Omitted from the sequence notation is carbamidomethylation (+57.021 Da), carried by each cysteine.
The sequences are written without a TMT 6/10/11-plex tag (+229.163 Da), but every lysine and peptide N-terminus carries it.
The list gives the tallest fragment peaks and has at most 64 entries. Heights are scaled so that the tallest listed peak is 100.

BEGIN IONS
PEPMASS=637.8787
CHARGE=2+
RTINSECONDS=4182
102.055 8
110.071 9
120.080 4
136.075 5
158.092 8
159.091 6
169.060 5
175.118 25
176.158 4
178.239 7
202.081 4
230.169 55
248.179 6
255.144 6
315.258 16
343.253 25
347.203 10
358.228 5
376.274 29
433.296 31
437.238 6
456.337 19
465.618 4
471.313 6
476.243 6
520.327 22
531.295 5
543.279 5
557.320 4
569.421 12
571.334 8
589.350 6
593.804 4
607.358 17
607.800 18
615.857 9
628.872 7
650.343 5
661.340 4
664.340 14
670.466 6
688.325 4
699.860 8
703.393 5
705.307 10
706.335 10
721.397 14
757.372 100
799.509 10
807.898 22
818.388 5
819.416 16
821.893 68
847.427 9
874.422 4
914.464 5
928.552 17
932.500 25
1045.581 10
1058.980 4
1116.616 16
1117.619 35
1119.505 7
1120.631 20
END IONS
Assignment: LIITEETAR
Est. probability: 0.99
Modifications: only the fixed ones
Intensity explained: 32%
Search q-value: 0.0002
Source protein: Phenylalanine--tRNA ligase beta subunit (FARSB, A0ABI7ZA70)
Residues: 108-116
Species: Felis catus
Measured neutral mass: 1273.743 Da
Peak labels:
y1	175.118
y3	347.203
y4	476.243
y6	706.335
y7	819.416
y8	932.500
b1	343.253
b2	456.337
b3	569.421
b4	670.466
b5	799.509
b6	928.552
y1-NH3	158.092
y6-H2O	688.325
a1	315.258
prec-H2O++	628.872
imm(E)	102.055
whole tag	230.169

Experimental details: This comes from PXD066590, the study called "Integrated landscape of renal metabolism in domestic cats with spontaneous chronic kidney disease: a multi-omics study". The sample analysed here came from Felis catus. Sample details: material: kidney cortex. Proteins were digested with trypsin. Note that the instrument was Orbitrap Fusion Lumos.